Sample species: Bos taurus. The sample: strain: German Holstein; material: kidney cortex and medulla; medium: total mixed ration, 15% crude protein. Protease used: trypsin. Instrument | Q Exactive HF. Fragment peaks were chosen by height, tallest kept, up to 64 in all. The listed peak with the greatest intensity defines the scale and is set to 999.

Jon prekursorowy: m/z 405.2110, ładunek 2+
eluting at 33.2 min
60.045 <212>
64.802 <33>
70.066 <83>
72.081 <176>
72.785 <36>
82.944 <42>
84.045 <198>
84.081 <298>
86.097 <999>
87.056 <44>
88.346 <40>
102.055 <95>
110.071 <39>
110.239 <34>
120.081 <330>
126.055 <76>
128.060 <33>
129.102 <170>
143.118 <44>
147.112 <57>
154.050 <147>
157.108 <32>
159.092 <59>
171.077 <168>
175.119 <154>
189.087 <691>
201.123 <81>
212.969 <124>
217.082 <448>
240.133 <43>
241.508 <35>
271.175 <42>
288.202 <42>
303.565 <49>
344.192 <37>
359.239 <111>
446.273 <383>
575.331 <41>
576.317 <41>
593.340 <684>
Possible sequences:
1) SEFSALR, probability 99%
Chemical formula: C35H56N10O12; Calculated monoisotopic mass: 808.4079 Da; Error: -0.6 ppm; Backbone bonds with an ion: 5 of 6; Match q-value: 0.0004; From protein: Mitochondrial calcium uniporter regulator 1 (MCUR1, A0AAA9SFZ7); Location: 245-251; Neutral mass: 808.407 Da; Residues whose order the peaks leave open: S1-E2
Annotation: a1 at 60.045, E-H2O immonium at 84.045, L/I immonium at 86.097, E immonium at 102.055, F immonium at 120.081, y1-H2O at 157.108, y1 at 175.119, a2 at 189.087, b2 at 217.082, y2-NH3 at 271.175, y2 at 288.202, y3 at 359.239, y4 at 446.273, y5-H2O at 575.331, y5-NH3 at 576.317, y5 at 593.340